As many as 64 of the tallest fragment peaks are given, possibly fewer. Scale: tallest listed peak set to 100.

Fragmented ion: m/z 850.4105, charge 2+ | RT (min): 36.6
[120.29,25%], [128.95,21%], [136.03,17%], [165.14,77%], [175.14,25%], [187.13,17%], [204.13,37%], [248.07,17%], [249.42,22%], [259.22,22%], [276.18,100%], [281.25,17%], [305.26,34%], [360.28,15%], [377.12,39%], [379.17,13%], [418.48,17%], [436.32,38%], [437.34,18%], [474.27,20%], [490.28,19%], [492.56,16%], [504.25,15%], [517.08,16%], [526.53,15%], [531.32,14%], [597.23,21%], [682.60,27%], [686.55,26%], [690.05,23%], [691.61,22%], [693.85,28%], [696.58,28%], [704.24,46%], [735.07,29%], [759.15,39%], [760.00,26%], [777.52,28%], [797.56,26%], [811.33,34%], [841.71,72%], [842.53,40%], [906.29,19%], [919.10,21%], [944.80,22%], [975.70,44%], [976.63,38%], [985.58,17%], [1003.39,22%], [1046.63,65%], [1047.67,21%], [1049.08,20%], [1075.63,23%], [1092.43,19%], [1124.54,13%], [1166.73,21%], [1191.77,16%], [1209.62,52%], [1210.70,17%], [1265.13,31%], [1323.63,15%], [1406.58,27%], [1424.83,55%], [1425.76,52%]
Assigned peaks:
mz,ion
204.13,y2
305.26,y3
436.32,y4
686.55,y6
975.70,y9
1046.63,y10
1209.62,y11
1323.63,y12
1424.83,y13
276.18,b2
377.12,b3
187.13,y2-17
531.32,y5-18
259.22,b2-17
360.28,b3-17
474.27,b4-17
248.07,a2
841.71,parent-18^2
136.03,immonium Y
1047.67,y10 13C
1210.70,y11 13C
1425.76,y13 13C
Putative peptide: FQTNYASTTHLMTGK (99%)
Modifications: none
Formula: C74H114N20O24S
Calculated mass: 1698.8036 Da
Matched intensity: 43%
Bond coverage: 9 of 14
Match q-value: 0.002
Order not shown by the fragments: F1-Q2, S7-T9, H10-L11, G14-K15

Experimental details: The specimen is from Mus musculus. Recorded for this sample: strain: Swiss; material: brain synaptic membrane fraction; time: postnatal day 15; extract: immunoprecipitation, on-bead tryptic digest. The protein sample was treated with trypsin for digestion. Instrument: Orbitrap Fusion Lumos; fragmentation: HCD. Fragment m/z values are accurate only to about 0.5.